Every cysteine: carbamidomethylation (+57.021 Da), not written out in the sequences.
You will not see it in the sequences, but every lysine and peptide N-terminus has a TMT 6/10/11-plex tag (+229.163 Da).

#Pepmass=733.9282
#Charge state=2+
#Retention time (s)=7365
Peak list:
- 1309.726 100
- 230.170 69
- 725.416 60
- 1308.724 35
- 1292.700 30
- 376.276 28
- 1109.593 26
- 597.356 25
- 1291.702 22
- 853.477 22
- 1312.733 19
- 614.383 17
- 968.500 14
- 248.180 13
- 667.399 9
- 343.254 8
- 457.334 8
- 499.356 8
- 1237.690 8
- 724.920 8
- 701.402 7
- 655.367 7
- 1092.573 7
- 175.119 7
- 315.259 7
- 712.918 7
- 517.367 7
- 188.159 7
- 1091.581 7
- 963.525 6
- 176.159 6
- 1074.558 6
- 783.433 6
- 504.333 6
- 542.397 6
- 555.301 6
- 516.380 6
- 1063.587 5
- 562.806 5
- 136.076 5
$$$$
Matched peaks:
376.276,y1
504.333,y2
667.399,y3
853.477,y4
968.500,y5
562.806,y6++
343.254,b1
499.356,b2
614.383,b3
963.525,b5
1091.581,b6
597.356,b3-NH3
783.433,b4-NH3
1074.558,b6-NH3
315.259,a1
1063.587,a6
724.920,precursor-H2O++
725.416,precursor-NH3++
136.076,Y immonium
230.170,whole tag
Proposed sequence: IRDWYQK (0.99)
Molecular formula: C63[13C]8H109N15[15N]2O16
Theoretical neutral mass: 1465.8447 Da
Precursor mass error: -2.0 ppm
Protein: Keratin, type I cytoskeletal 19 (KRT19, P08727)
Position in protein: 112-118
Observed mass: 1465.842 Da
Residues whose order the peaks leave open: none

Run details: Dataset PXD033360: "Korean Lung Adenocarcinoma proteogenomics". Origin (species): Homo sapiens. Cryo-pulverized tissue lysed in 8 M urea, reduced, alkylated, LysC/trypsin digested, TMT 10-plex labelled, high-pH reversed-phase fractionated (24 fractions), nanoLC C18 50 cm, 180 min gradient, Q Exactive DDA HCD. Digested with trypsin. Run on Q Exactive, fragmented with HCD.